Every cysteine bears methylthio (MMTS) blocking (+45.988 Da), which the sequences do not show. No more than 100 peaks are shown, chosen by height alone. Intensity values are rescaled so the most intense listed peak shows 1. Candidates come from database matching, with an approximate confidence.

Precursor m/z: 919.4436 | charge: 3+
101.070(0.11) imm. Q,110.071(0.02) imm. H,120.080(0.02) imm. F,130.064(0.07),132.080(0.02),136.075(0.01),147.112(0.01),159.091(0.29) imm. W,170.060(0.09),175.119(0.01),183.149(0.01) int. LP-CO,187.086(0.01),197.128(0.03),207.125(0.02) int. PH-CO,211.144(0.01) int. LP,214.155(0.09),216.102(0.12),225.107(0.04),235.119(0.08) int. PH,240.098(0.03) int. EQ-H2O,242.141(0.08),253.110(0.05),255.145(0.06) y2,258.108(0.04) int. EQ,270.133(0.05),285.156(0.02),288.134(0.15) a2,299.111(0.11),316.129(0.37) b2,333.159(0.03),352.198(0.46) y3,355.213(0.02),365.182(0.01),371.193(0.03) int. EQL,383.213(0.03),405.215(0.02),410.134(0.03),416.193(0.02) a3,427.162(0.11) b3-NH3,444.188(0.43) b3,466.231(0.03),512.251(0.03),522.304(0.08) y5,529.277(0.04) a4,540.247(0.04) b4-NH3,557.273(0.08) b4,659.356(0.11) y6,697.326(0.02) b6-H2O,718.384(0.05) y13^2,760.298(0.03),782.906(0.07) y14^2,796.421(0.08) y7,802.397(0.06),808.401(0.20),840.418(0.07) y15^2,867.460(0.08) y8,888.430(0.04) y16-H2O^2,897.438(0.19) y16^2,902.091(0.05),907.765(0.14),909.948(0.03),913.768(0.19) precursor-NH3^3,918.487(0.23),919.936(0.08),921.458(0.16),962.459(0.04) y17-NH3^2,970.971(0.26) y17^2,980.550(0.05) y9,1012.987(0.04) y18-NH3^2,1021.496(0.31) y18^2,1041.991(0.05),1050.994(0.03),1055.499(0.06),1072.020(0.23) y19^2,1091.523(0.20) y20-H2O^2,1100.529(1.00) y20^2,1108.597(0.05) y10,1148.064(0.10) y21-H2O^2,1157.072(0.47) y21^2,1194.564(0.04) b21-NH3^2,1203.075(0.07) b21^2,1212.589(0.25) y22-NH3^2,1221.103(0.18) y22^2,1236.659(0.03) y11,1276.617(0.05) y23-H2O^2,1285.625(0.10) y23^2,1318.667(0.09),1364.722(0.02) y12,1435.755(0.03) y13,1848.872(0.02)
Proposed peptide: WEQLGTTFNDEAQQQLAHHGLPHV
Probability correct: 99%
PTMs: none | Chemical formula: C122H178N36O38 | Calculated monoisotopic mass: 2755.3103 Da | Error: -0.5 ppm | Intensity explained: 76% | Bond coverage: 21 of 23 | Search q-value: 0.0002 | Protein match: GLOBIN domain-containing protein (HPBE_LOCUS8958, A0A183FNA3) | Protein positions: 153-176 | Observed mass: 2755.309 Da | Specificity: one end was not made by the enzyme

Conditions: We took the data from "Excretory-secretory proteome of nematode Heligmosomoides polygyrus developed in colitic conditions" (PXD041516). The analysed material came from Heligmosomoides polygyrus bakeri. The sample: material: excretory-secretory products; time: L4 stage (6 days post infection). Protein digestion was performed with trypsin. For these measurements the instrument was LTQ Orbitrap Elite.